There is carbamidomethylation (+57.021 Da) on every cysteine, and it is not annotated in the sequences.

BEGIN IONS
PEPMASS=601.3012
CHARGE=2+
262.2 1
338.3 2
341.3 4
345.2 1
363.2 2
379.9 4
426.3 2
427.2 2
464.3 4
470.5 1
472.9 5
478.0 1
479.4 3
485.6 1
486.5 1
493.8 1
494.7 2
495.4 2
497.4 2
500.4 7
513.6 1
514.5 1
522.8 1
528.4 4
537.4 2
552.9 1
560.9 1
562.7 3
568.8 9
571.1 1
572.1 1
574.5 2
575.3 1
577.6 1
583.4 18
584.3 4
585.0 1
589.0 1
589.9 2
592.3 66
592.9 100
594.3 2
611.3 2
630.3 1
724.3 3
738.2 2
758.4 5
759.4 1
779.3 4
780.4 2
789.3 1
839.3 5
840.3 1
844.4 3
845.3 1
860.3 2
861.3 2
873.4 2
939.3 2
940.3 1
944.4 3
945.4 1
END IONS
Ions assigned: 341.3 = y3 | 426.3 = b4-H2O | 472.9 = y8²⁺ | 479.4 = y4-H2O | 592.3 = parent-H2O²⁺ | 758.4 = y6 | 759.4 = y6 isotope | 844.4 = b7-NH3 | 845.3 = b7-NH3 isotope | 861.3 = b7 | 944.4 = y8 | 945.4 = y8 isotope
Best candidate: QEADFNRPPK (confidence 99%)
PTMs: none; Molecular formula: C52H80N16O17; Share of listed intensity explained: 31%; Cleavages seen: 3 of 9; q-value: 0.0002; Measured neutral mass: 1200.588 Da

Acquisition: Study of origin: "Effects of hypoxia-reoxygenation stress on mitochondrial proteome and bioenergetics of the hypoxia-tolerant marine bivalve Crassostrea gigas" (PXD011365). Organism: Magallana gigas. Conditions of this sample: material: gill mitochondria; extract: phosphoprotein-enriched mitochondrial proteins. Protein cleavage by trypsin. Expect fragment mass errors of up to 0.5 m/z.